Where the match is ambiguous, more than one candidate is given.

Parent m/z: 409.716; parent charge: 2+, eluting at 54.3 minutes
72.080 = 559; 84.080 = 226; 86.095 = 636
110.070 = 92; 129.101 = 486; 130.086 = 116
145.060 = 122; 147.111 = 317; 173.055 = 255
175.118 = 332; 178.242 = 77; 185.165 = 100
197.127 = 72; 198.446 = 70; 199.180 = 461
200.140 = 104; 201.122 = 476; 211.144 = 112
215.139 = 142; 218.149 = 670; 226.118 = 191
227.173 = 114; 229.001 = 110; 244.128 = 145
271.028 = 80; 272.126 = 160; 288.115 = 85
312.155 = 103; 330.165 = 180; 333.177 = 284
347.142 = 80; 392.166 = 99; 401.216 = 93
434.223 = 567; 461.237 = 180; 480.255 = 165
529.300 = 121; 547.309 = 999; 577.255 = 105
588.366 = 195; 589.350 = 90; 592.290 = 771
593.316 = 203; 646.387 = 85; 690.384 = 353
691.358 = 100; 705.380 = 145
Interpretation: DGVLTDAK (prob. 99%)
Calculated monoisotopic mass: 817.4181 Da
Matched intensity: 61%
Cleavages seen: 6 of 7
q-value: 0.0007
Peak assignments:
72.08,imm(V)
84.08,imm(K-NH3)
86.10,imm(L/I)
129.10,y1-H2O+
130.09,y1-NH3+
145.06,a2+
147.11,y1+
173.06,b2+
197.13,int(LT-H2O)
200.14,y2-H2O+
201.12,y2-NH3+
215.14,int(LT)
218.15,y2+
244.13,a3+
272.13,b3+
312.16,int(LTD-H2O)
330.17,int(LTD)
333.18,y3+
434.22,y4+
529.30,y5-H2O+
547.31,y5+
646.39,y6+

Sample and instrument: Sample conditions: organism: Saccharomyces cerevisiae. Protein cleavage by trypsin. Frag. method: HCD.